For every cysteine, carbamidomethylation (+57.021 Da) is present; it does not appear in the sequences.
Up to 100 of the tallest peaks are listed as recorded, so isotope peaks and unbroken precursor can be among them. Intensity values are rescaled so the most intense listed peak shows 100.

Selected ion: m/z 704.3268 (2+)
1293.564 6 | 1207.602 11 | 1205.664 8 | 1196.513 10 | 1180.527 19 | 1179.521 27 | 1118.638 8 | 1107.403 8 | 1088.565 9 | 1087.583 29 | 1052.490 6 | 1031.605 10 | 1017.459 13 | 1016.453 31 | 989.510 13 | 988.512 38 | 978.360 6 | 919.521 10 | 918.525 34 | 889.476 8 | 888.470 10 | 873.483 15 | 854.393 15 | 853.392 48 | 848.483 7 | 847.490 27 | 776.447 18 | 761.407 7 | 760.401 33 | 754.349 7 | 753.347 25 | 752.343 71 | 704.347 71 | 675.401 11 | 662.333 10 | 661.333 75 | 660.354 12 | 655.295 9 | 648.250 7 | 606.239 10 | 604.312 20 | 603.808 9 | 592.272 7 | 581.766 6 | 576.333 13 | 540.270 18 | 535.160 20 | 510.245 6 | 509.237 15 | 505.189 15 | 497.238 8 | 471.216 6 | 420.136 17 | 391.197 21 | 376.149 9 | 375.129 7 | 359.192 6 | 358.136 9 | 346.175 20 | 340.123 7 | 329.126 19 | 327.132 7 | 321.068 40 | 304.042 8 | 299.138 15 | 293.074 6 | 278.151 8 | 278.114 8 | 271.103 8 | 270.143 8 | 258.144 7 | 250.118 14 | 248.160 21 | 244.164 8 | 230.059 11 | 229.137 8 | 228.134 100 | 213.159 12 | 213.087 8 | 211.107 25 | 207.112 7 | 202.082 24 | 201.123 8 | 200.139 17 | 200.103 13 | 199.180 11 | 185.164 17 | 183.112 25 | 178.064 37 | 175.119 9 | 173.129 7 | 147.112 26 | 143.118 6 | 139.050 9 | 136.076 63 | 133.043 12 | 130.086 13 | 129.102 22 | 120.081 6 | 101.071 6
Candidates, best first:
* CCVDLVGPTQMK (prob. 0.99)
Modified residues: only the fixed ones
Precursor error: +2.4 ppm
Bonds covered: 8 of 11
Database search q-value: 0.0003
Precursor neutral mass: 1406.639 Da
Residues whose order the peaks leave open: P8-Q10
Fragment ions: 101.071 = immonium Q, 129.102 = y1-H2O, 130.086 = y1-NH3, 133.043 = a1, 147.112 = y1, 278.151 = y2, 293.074 = a2, 321.068 = b2, 375.129 = CVD internal, 420.136 = b3, 535.160 = b4, 604.312 = y5, 648.250 = b5, 661.333 = y6, 662.333 = y6 isotope, 760.401 = y7, 761.407 = y7 isotope, 873.483 = y8, 988.512 = y9, 989.510 = y9 isotope, 1087.583 = y10
Likely also present: SNSSLAATVSTLQK [z=2] - 202.082 = b2, 376.149 = b4, 576.333 = y5, 675.401 = y6, 776.447 = y7, 847.490 = y8, 918.525 = y9, 1031.605 = y10, 1118.638 = y11, 1205.664 = y12

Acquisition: This sample is of Marchantia polymorpha origin. Recorded for this sample: run type: fraction series; material: thallus with rhizoids; pooled conditions: Tak-1, Tak-2, Mpfer-1, Mpmri-1; extract: strong cation exchange fractionation; fraction: SCX fraction 5. Digestion: trypsin. MS/MS on Q Exactive Plus, fragmentation by HCD.